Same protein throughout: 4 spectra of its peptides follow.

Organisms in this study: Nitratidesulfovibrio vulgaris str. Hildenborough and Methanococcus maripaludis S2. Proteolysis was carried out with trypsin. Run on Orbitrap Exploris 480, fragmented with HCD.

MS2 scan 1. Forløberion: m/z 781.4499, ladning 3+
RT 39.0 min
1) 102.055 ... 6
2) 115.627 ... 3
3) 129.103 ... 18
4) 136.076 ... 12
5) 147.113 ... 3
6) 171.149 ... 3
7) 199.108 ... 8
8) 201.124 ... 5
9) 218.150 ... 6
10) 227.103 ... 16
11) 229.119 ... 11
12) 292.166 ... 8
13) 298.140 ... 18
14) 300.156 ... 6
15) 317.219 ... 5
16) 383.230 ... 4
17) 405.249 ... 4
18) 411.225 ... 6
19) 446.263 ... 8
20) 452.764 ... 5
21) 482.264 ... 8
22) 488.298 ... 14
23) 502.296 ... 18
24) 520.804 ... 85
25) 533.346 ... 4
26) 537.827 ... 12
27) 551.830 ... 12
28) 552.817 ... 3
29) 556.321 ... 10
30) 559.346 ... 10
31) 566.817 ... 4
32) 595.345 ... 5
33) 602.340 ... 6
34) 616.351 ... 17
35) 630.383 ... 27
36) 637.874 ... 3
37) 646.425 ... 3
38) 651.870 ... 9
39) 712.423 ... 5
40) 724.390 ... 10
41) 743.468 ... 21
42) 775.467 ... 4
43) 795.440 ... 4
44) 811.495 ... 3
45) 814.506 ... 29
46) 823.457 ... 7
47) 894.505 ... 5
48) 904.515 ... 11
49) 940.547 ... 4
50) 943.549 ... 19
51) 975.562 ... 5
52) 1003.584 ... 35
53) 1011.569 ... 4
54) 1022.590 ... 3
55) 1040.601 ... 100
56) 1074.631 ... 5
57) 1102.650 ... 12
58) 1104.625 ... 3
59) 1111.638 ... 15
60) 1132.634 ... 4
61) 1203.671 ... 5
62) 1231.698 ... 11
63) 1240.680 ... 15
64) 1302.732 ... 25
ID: YKLKIEEVVEAPEAIALEVAK
Probability: 0.99
Other possibilities: none
Ion assignments:
* 147.113 = y1
* 218.150 = y2
* 317.219 = y3
* 446.263 = y4
* 559.346 = y5
* 630.383 = y6
* 743.468 = y7
* 814.506 = y8
* 943.549 = y9
* 1040.601 = y10
* 520.804 = y10++
* 1111.638 = y11
* 556.321 = y11++
* 1240.680 = y12
* 292.166 = b2
* 405.249 = b3
* 533.346 = b4
* 646.425 = b5
* 775.467 = b6
* 904.515 = b7
* 452.764 = b7++
* 1003.584 = b8
* 502.296 = b8++
* 1102.650 = b9
* 551.830 = b9++
* 1231.698 = b10
* 616.351 = b10++
* 1302.732 = b11
* 651.870 = b11++
* 129.103 = y1-H2O
* 201.124 = y2-NH3
* 1022.590 = y10-H2O
* 199.108 = PE-CO internal
* 227.103 = PE internal
* 229.119 = EV internal
* 298.140 = EAP internal
* 300.156 = VEA internal
* 411.225 = PEAI internal
* 482.264 = PEAIA internal
* 595.345 = PEAIAL internal
* 102.055 = Imm-E
* 136.076 = Imm-Y

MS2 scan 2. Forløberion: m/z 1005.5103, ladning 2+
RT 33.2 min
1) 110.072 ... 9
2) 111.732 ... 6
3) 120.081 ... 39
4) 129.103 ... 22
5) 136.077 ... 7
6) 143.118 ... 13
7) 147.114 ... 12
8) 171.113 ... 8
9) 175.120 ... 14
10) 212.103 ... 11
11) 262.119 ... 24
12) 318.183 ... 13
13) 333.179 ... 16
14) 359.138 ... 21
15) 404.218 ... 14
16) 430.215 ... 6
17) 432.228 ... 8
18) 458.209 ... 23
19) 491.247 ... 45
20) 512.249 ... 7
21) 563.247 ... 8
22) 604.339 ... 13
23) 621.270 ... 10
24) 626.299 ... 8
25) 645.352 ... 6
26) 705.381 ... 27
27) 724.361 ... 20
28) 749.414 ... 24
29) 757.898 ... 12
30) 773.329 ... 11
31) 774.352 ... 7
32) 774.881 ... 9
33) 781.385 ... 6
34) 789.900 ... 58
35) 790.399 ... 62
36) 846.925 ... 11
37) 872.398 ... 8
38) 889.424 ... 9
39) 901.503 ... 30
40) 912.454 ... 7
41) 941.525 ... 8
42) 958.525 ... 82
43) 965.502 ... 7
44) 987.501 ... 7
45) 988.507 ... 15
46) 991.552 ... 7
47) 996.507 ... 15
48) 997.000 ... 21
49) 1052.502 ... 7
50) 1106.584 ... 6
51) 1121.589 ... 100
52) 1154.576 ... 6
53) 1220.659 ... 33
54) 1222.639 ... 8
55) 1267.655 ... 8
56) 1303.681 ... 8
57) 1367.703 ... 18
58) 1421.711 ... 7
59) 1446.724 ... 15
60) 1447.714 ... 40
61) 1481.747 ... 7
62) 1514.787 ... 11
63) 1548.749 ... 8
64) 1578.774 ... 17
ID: GIFNPNM(+15.99)VYGPVTISAGEK
Probability: 0.99
Other possibilities: none
Ion assignments:
* 147.114 = y1
* 333.179 = y3
* 404.218 = y4
* 491.247 = y5
* 604.339 = y6
* 705.381 = y7
* 901.503 = y9
* 958.525 = y10
* 1121.589 = y11
* 1220.659 = y12
* 1367.703 = y13
* 1481.747 = y14
* 1578.774 = y15
* 789.900 = y15++
* 846.925 = y16++
* 171.113 = b2
* 318.183 = b3
* 432.228 = b4
* 889.424 = b8
* 1052.502 = b9
* 129.103 = y1-H2O
* 1514.787 = y15-CH4SO
* 757.898 = y15-CH4SO++
* 781.385 = y15-NH3++
* 512.249 = b5-NH3
* 626.299 = b6-NH3
* 773.329 = b7-NH3
* 872.398 = b8-NH3
* 143.118 = a2
* 996.507 = precursor-H2O++
* 997.000 = precursor-NH3++
* 212.103 = NP internal
* 262.119 = FN internal
* 359.138 = PNM(+15.99) internal
* 458.209 = PNM(+15.99)V internal
* 621.270 = PNM(+15.99)VY internal
* 120.081 = Imm-F
* 136.077 = Imm-Y
* 790.399 = y15++ M+1

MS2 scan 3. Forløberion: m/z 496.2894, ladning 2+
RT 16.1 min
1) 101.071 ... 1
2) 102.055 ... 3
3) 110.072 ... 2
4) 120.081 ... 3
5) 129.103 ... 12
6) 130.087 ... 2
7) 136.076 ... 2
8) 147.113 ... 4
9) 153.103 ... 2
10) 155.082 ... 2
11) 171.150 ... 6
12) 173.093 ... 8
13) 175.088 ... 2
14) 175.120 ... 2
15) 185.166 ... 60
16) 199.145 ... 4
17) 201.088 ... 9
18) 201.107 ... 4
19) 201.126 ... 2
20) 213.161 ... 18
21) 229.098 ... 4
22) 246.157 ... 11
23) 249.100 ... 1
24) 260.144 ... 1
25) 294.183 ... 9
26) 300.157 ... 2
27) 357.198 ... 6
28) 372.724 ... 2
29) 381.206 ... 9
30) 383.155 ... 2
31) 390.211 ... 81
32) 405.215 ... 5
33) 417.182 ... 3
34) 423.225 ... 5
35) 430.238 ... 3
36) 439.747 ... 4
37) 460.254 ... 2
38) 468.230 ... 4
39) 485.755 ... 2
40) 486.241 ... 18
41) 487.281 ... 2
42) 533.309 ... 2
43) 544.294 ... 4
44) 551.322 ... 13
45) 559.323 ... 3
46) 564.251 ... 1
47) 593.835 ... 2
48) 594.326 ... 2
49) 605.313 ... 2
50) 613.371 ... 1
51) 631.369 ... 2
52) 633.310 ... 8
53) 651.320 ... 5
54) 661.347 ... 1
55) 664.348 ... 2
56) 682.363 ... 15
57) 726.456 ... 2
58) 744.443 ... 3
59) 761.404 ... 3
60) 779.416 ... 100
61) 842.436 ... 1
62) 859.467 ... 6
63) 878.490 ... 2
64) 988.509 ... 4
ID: IVPMKEFK
Probability: 0.99
Other possibilities: none
Ion assignments:
* 147.113 = y1
* 294.183 = y2
* 423.225 = y3
* 551.322 = y4
* 682.363 = y5
* 779.416 = y6
* 390.211 = y6++
* 878.490 = y7
* 439.747 = y7++
* 213.161 = b2
* 129.103 = y1-H2O
* 130.087 = y1-NH3
* 405.215 = y3-H2O
* 533.309 = y4-H2O
* 664.348 = y5-H2O
* 761.404 = y6-H2O
* 381.206 = y6-H2O++
* 185.166 = a2
* 487.281 = precursor-H2O++
* 260.144 = MK internal
* 357.198 = PMK internal
* 486.241 = PMKE internal
* 633.310 = PMKEF internal
* 102.055 = Imm-E
* 120.081 = Imm-F

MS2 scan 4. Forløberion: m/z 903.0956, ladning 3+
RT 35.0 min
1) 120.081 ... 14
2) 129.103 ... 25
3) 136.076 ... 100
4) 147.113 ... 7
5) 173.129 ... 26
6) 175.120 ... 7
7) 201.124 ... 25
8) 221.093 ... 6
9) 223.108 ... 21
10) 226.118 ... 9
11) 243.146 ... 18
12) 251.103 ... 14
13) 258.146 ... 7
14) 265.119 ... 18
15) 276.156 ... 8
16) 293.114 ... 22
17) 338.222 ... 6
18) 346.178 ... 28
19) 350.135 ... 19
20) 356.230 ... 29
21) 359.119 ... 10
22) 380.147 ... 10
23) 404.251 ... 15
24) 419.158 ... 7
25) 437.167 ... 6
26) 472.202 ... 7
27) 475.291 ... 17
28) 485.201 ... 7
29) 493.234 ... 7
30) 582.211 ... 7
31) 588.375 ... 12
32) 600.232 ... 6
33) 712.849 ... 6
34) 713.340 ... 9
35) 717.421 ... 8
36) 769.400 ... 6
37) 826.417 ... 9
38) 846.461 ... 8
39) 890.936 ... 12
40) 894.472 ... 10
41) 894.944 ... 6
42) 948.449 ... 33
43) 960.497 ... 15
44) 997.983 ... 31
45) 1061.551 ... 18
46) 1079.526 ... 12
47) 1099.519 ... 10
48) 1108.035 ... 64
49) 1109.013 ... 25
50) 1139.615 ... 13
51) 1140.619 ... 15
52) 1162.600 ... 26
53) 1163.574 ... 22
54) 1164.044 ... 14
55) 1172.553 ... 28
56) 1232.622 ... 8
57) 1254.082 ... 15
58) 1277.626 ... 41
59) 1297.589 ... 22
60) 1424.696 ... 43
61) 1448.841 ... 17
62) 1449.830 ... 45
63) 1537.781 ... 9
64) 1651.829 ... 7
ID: ISYEGYVDENLFDTTNEELAKEK
Probability: 0.99
Other possibilities: none
Ion assignments:
* 147.113 = y1
* 276.156 = y2
* 404.251 = y3
* 475.291 = y4
* 588.375 = y5
* 717.421 = y6
* 846.461 = y7
* 960.497 = y8
* 1061.551 = y9
* 1162.600 = y10
* 1277.626 = y11
* 1424.696 = y12
* 712.849 = y12++
* 1537.781 = y13
* 769.400 = y13++
* 1651.829 = y14
* 826.417 = y14++
* 890.936 = y15++
* 948.449 = y16++
* 997.983 = y17++
* 1079.526 = y18++
* 1108.035 = y19++
* 1172.553 = y20++
* 1254.082 = y21++
* 1297.589 = y22++
* 201.124 = b2
* 493.234 = b4
* 129.103 = y1-H2O
* 258.146 = y2-H2O
* 1099.519 = y19-NH3++
* 1164.044 = y20-NH3++
* 346.178 = b3-H2O
* 173.129 = a2
* 221.093 = GY internal
* 223.108 = SY-CO internal
* 251.103 = SY internal
* 265.119 = YE-CO internal
* 293.114 = YE internal
* 350.135 = YEG internal
* 359.119 = DEN internal
* 380.147 = SYE internal
* 437.167 = SYEG internal
* 472.202 = DENL internal
* 120.081 = Imm-F
* 136.076 = Imm-Y

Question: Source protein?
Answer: peptidylprolyl isomerase (slyD, Q6LZQ2, Methanococcus maripaludis).

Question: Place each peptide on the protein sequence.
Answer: ISYEGYVDENLFDTTNEELAKEK (9-31), GIFNPNMVYGPVTISAGEK (32-50), IVPMKEFK (89-96), YKLKIEEVVEAPEAIALEVAK (140-160).

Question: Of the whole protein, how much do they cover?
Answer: The coverage comes to 71 of 228 residues, or 31%.